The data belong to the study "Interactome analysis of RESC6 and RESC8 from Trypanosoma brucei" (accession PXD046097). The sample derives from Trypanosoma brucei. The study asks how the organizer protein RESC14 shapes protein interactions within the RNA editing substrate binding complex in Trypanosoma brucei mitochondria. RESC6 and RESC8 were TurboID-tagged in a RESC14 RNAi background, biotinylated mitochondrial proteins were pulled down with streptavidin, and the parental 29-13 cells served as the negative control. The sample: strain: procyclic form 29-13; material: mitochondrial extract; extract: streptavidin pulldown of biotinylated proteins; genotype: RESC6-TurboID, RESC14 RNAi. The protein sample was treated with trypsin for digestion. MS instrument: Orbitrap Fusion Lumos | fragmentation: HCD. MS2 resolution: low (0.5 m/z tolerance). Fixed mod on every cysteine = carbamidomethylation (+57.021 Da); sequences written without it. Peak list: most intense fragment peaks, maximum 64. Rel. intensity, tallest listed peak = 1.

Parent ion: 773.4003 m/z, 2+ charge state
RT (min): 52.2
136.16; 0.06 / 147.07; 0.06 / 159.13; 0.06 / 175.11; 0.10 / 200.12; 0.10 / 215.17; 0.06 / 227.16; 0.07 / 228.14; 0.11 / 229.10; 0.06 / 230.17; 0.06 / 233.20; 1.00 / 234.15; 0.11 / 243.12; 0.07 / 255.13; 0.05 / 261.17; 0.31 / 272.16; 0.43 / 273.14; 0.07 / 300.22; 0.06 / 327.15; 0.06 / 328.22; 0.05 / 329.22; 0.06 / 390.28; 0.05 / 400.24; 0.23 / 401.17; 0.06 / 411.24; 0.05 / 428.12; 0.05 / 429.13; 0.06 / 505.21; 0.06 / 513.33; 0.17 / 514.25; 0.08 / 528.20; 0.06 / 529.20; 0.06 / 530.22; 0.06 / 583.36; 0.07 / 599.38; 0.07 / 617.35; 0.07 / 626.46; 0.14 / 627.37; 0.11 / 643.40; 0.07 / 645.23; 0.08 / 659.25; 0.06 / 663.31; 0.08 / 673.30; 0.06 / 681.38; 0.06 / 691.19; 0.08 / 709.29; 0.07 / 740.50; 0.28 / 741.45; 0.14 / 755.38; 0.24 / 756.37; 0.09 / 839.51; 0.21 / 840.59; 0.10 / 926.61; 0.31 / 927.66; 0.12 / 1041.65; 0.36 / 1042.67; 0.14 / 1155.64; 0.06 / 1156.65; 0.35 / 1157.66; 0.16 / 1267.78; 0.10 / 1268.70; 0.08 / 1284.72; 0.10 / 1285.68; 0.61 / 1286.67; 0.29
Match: FIEDN[Deamidated]SVNLLQPR
Certainty: likely, 80%
Close rivals: FIEDNSVN[Deamidated]LLQPR (unlikely, 10%)
Protein: 3-methylcrotonyl-CoA carboxylase, putative (Tb08.10K10.840, Q57YQ4)
Taxon: Trypanosoma brucei
Assigned peaks (best match): [(175.11, "y1"), (233.20, "a2"), (243.12, "b2-H2O"), (255.13, "y2-NH3"), (261.17, "b2"), (272.16, "y2"), (390.28, "b3"), (400.24, "y3"), (401.17, "y3 iso1"), (505.21, "b4"), (513.33, "y4"), (514.25, "y4 iso1"), (626.46, "y5"), (643.40, "y11 2+"), (740.50, "y6"), (741.45, "y6 iso1"), (839.51, "y7"), (840.59, "y7 iso1"), (926.61, "y8"), (927.66, "y8 iso1"), (1041.65, "y9"), (1042.67, "y9 iso1"), (1156.65, "y10"), (1157.66, "y10 iso1"), (1285.68, "y11"), (1286.67, "y11 iso1")]